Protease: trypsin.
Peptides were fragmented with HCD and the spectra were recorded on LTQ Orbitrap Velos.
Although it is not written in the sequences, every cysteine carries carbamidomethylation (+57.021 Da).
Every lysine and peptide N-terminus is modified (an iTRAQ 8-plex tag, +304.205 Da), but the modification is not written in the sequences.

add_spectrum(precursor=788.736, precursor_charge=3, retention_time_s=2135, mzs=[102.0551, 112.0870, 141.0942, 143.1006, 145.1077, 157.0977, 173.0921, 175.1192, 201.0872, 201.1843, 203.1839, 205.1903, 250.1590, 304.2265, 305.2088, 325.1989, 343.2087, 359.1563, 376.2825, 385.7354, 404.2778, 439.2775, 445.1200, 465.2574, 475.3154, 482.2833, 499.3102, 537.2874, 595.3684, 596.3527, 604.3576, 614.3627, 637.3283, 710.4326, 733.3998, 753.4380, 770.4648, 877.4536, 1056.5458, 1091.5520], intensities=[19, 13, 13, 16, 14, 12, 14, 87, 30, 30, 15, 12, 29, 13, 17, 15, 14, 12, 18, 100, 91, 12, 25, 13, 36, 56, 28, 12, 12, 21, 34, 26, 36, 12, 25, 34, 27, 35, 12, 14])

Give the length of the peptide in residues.
Residues: 20.

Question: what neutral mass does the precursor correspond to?
2363.186 Da, calculated as (m/z − 1.00728) × 3.

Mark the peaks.
| m/z | ion |
|---|---|
| 102.0551 | immonium E |
| 112.0870 | immonium R-NH3 |
| 157.0977 | int GV |
| 173.0921 | int AE-CO |
| 175.1192 | y1 |
| 201.0872 | int AE |
| 250.1590 | y4 2+ |
| 305.2088 | tag ion |
| 325.1989 | int PAR |
| 359.1563 | int SGVD |
| 376.2825 | a1 |
| 385.7354 | y7 2+ |
| 404.2778 | b1 |
| 475.3154 | b2 |
| 482.2833 | y4-NH3 |
| 499.3102 | y4 |
| 537.2874 | y10 2+ |
| 595.3684 | y5-NH3 |
| 604.3576 | b3 |
| 637.3283 | y12 2+ |
| 733.3998 | b4 |
| 753.4380 | y7-NH3 |
| 770.4648 | y7 |
| 877.4536 | b6 |
| 1056.5458 | y10-NH3 |
| 1091.5520 | b8 |

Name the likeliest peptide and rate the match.
VAEESGVDAETSDGTLPARR
Match confidence: almost certain

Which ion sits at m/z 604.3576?
You are looking at b3 at m/z 604.3576, which corresponds to the first 3 residues (VAE), charge 1+.

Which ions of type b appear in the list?
b1, b2, b3, b4, b6 and b8.

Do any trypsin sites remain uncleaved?
The missed-cleavage count is 1, with no cut after R19.

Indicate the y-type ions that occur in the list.
y1, y4, y7, y10 and y12.